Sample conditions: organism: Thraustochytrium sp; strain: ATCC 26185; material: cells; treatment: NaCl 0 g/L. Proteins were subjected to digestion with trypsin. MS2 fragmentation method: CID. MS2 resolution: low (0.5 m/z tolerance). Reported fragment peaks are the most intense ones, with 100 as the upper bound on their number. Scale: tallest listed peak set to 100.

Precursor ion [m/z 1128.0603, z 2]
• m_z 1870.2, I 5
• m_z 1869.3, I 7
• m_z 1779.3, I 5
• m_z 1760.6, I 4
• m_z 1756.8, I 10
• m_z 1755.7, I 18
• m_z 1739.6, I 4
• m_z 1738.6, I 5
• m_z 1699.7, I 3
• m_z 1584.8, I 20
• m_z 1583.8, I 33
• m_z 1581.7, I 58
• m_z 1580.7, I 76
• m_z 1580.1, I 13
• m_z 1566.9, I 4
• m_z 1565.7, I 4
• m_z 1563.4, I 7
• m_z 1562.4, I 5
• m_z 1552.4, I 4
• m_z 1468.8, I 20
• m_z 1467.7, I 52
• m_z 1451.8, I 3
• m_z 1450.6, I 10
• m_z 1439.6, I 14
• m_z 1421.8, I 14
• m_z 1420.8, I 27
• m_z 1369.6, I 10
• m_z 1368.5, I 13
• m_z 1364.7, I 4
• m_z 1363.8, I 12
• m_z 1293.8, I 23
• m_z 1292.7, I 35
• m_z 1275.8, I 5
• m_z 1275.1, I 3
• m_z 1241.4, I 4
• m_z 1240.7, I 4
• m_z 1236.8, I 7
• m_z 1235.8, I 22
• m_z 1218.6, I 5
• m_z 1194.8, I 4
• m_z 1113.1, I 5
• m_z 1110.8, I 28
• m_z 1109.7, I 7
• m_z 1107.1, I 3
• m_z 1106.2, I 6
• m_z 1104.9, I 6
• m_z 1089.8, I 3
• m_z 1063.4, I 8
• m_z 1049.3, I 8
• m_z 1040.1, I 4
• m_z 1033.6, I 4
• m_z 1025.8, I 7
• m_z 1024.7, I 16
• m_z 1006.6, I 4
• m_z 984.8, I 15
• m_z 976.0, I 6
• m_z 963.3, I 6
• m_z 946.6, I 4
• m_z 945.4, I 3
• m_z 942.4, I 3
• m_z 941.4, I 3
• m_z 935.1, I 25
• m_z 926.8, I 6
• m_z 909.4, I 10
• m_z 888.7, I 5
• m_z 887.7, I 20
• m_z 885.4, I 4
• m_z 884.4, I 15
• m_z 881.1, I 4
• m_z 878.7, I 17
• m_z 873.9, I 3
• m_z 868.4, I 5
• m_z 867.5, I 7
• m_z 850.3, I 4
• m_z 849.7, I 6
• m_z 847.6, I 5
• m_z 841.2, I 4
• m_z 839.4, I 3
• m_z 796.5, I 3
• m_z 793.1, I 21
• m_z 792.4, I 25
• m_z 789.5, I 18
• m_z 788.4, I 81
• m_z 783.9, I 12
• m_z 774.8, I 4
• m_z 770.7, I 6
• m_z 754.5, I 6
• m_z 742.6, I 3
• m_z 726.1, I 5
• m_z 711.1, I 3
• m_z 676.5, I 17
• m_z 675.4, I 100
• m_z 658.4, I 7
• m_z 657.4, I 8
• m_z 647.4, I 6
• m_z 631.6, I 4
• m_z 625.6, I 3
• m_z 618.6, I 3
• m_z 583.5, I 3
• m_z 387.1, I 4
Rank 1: SAEVIGDYGAGPNHVLPTSGSAR
Probability: 0.99
Modifications: none
Formula: C96H151N29O34
Monoisotopic mass: 2254.0978 Da
Backbone bonds with an ion: 12 of 22
Measured neutral mass: 2254.106 Da
Order taken from the database: S1-E3, G6-D7, P12-N13, P17-R23
Peak assignments:
* 675.4 = y7
* 788.4 = y8
* 887.7 = y9
* 1024.7 = y10
* 1235.8 = y12
* 1292.7 = y13
* 1363.8 = y14
* 1420.8 = y15
* 711.1 = y15^2+
* 1583.8 = y16
* 792.4 = y16^2+
* 1755.7 = y18
* 878.7 = y18^2+
* 935.1 = y19^2+
* 984.8 = y20^2+
* 387.1 = b4
* 963.3 = b10
* 1368.5 = b14
* 1467.7 = b15
* 1580.7 = b16
* 657.4 = y7-H2O
* 1006.6 = y10-H2O
* 1218.6 = y12-NH3
* 1565.7 = y16-H2O
* 945.4 = b10-H2O
* 1450.6 = b15-NH3
* 1439.6 = a15
* 676.5 = y7 iso1
* 789.5 = y8 iso1
* 888.7 = y9 iso1
* 1025.8 = y10 iso1
* 1236.8 = y12 iso1
* 1293.8 = y13 iso1
* 1364.7 = y14 iso1
* 1369.6 = b14 iso1
* 1421.8 = y15 iso1
* 1451.8 = b15-NH3 iso1
* 1468.8 = b15 iso1
* 1581.7 = b16 iso1
* 1584.8 = y16 iso1
* 1756.8 = y18 iso1